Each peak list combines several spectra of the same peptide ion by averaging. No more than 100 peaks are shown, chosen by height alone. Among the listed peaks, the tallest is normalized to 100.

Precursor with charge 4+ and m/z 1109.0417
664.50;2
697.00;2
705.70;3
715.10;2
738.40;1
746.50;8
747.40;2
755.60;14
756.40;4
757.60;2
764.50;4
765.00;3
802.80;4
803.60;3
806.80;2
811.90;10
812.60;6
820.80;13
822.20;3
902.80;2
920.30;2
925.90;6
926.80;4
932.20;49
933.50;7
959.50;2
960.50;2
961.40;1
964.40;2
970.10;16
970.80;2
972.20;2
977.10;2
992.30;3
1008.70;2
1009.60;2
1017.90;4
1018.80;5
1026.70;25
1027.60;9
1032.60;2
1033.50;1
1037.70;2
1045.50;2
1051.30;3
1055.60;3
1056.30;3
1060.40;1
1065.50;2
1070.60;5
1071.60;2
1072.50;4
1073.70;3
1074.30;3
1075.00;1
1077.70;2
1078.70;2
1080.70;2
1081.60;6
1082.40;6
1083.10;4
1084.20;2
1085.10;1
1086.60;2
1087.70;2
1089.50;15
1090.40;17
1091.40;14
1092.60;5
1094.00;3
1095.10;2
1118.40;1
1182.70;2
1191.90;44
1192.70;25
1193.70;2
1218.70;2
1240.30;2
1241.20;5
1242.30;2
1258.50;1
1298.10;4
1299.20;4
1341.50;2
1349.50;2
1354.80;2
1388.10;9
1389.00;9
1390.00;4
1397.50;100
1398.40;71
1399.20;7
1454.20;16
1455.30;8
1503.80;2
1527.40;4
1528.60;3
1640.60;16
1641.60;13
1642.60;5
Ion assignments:
m/z 1070.60: y10
m/z 1089.50: y19²⁺
m/z 1191.90: y21²⁺ +FG
m/z 1241.20: y22²⁺ +V
m/z 1298.10: y23²⁺ +N
m/z 1397.50: y25²⁺ +PT
m/z 932.20: y25³⁺
m/z 1454.20: y26²⁺ +I
m/z 992.30: b8
m/z 1640.60: b14
m/z 820.80: b14²⁺
m/z 1026.70: b18²⁺
m/z 1388.10: y25-H2O²⁺
m/z 1071.60: y10 M+1
m/z 1641.60: b14 M+1
Candidate: AYFQQHGC(cam)TFTSVIPTNVFGPYDNFNIEDGHVLPGLIHK
Probability correct: 90%
Lower-ranked matches: -
PTMs: carbamidomethylation on C8
Monoisotopic mass: 4432.1375 Da
Bonds covered: 8 of 38
Order not shown by the fragments: A1-C8, T9-V13, P15-T16, F19-G20, P21-D29, G30-K39

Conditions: The sample was taken from Rattus norvegicus. Acquired with CID fragmentation. Fragment m/z values are accurate only to about 0.5.